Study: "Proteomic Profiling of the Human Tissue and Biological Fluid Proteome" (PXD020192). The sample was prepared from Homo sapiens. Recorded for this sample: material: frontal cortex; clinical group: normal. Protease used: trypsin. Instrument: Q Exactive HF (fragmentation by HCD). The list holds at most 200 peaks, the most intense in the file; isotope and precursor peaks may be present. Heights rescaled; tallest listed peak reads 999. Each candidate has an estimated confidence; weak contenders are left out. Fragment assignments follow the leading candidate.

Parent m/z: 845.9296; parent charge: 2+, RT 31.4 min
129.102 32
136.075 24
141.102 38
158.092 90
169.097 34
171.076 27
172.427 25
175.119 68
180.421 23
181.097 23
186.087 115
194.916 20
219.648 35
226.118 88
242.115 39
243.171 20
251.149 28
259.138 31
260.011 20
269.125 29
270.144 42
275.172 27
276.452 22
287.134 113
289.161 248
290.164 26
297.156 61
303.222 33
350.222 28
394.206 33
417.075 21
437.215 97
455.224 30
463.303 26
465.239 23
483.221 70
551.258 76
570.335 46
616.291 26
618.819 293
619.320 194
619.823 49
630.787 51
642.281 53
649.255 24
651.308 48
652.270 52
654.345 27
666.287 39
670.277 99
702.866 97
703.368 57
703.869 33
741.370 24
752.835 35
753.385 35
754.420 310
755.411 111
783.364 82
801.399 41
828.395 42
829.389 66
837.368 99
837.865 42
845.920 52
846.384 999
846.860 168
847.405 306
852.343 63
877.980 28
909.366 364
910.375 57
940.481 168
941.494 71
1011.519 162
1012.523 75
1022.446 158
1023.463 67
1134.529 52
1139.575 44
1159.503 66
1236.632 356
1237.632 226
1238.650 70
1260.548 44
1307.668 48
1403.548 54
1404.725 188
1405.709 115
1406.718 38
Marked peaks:
y1 +R 175.119
y6 570.335
y8 +PS 754.420
y10 +GE 940.481
y11 +A 1011.519
y12 +Q 1139.575
y13 +P 1236.632
y13(2+) 618.819
y14 +A 1307.668
y15 +P 1404.725
y15(2+) 702.866
y16(2+) +T 753.385
b2 +(cam)-GA 186.087
b3 +T 287.134
b5 +PA 455.224
b3-H2O 269.125
b5-H2O 437.215
a2 158.092
a3 259.138
internal PA-CO 141.102
internal PA 169.097
internal PQ 226.118
internal SPG 242.115
internal ATP 270.144
internal APQ 297.156
internal PAPQ 394.206
internal PQAGE 483.221
y13(2+) isotope 619.320
y13(2+) 2nd isotope 619.823
y15(2+) isotope 703.368
y15(2+) 2nd isotope 703.869
y11 isotope 1012.523
y13 isotope 1237.632
Candidate sequences:
* (cam)-GATPAPQAGEPSPGLGAR (60%)
* anything else (40%)